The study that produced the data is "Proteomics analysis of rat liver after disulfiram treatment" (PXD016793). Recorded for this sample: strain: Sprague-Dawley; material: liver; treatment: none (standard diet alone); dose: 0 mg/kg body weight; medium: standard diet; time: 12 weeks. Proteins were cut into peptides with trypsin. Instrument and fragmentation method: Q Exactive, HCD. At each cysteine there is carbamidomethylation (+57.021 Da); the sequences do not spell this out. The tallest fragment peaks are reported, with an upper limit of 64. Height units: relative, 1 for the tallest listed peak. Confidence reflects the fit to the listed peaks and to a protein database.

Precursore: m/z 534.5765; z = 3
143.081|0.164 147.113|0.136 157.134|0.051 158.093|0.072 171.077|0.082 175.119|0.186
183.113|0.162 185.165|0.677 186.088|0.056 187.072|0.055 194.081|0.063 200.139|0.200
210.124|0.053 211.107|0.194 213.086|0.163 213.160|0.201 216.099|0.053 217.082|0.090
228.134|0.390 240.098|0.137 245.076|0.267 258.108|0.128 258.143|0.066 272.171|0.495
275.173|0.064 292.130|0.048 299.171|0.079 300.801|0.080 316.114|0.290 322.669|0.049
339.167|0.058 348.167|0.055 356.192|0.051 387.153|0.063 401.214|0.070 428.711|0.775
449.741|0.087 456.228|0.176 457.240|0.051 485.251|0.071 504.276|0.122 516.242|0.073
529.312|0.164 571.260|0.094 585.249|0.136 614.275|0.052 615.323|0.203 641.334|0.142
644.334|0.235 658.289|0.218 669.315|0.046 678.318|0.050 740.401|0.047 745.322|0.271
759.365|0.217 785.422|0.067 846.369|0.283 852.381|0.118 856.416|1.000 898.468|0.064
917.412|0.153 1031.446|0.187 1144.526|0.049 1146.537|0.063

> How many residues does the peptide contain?
16 amino acid residues.

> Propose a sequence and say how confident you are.
1. AADEALNATSSN(+0.98)GSHR [near certain, 99%]

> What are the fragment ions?
m/z 175.119: y1 +R
m/z 456.228: y4 +GSH
m/z 571.260: y5 +N(+0.98)
m/z 658.289: y6 +S
m/z 745.322: y7 +S
m/z 846.369: y8 +T
m/z 917.412: y9 +A
m/z 1144.526: y11 +LN
m/z 143.081: b2 +AA
m/z 258.108: b3 +D
m/z 387.153: b4 +E
m/z 1031.446: b11
m/z 158.093: y1-NH3
m/z 240.098: b3-H2O
m/z 299.171: int(ALN)
m/z 316.114: int(ADE)

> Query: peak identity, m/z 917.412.
The annotation at m/z 917.412 is y9, which stands for the last 9 residues (ATSSNGSHR), charge 1+.

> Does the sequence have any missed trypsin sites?
The peptide contains none.

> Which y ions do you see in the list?
y1, y4, y5, y6, y7, y8, y9 and y11.

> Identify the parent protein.
Stromal interaction molecule 1 (Stim1, P84903), residues 543 to 558; the same sequence is also encoded elsewhere (other genes: 1).